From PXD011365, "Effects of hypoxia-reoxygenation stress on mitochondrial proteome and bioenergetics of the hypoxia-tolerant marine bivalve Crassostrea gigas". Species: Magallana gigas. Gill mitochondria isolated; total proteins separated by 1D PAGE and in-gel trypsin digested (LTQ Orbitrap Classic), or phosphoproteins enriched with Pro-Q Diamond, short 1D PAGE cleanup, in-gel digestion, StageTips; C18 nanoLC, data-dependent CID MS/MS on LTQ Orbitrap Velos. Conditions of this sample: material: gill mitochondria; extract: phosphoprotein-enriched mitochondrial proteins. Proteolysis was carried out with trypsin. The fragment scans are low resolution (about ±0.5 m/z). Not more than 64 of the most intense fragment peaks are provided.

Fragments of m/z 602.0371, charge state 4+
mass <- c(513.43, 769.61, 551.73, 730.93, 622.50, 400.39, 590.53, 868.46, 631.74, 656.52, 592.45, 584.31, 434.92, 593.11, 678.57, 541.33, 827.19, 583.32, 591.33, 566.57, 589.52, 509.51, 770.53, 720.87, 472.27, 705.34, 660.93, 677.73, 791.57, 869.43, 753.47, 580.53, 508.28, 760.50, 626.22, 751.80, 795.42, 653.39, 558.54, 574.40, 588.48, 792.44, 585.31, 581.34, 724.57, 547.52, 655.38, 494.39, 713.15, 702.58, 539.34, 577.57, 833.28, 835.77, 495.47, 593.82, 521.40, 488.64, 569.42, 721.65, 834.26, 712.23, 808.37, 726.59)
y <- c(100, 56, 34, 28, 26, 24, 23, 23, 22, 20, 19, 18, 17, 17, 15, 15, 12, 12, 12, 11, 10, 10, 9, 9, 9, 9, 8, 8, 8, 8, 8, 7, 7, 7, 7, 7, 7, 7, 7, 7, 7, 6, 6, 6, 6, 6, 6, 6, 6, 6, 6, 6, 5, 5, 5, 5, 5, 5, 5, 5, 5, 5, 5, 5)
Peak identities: 494.39 = y3+, 656.52 = y10++, 720.87 = y11++, 769.61 = y12++, 513.43 = y12+++, 827.19 = y13++, 622.50 = y15+++, 660.93 = y16+++, 730.93 = y18+++, 541.33 = b5+, 753.47 = b7+, 868.46 = b8+, 434.92 = b8++, 551.73 = y13+++ or y8++, 869.43 = b8+ M+1
Peptide call: SKPLDPDDPEIPFTEDDYRR 99%
Elemental formula: C105H157N27O38; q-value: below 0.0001; Measured neutral mass: 2404.119 Da